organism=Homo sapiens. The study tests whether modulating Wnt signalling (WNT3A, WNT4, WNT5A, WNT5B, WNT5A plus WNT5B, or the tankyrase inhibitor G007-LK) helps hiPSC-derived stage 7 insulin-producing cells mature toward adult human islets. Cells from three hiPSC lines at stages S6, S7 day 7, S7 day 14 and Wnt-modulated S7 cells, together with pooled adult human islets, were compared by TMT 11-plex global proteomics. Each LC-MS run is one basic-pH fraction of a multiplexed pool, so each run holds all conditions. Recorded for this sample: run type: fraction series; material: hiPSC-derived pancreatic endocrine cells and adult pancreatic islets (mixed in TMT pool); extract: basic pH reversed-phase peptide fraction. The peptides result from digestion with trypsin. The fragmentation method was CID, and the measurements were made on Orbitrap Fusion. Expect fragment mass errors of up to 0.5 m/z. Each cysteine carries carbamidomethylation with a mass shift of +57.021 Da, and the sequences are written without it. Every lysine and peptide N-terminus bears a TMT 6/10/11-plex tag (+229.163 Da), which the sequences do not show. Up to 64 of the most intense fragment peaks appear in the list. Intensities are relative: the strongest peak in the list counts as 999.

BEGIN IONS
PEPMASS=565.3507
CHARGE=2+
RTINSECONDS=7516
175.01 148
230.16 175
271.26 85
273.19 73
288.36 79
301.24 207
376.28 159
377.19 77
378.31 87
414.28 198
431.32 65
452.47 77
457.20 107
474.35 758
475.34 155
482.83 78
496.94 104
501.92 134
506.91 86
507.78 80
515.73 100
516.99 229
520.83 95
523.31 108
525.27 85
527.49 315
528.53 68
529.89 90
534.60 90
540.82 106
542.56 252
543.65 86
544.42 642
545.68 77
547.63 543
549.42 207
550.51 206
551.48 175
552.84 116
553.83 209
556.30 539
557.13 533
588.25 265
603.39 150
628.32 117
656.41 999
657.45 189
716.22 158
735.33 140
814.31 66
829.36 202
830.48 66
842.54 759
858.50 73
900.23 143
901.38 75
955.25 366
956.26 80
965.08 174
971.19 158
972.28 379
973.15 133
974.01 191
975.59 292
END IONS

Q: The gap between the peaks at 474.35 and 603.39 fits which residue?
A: Observed difference: 129.04. Matching residue: glutamate (E). Residue mass: 129.04.

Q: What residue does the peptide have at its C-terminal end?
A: The residue is arginine (R).

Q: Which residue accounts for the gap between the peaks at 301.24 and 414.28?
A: A gap of 113.04 fits leucine or isoleucine (L/I), residue mass 113.08.

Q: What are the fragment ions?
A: 175.01 y1 +R; 288.36 y2 +I; 474.35 y3 +W; 603.39 y4 +E; 829.36 y6 +LI; 301.24 b1 +A; 414.28 b2 +L; 527.49 b3 +I; 656.41 b4 +E; 842.54 b5 +W; 273.19 a1; 556.30 parent-H2O++; 475.34 y3 isotope; 528.53 b3 isotope; 657.45 b4 isotope; 830.48 y6 isotope

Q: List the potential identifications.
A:
  ALIEWIR | 0.99

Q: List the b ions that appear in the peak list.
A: b1, b2, b3, b4 and b5.

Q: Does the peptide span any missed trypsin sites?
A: No missed cleavages.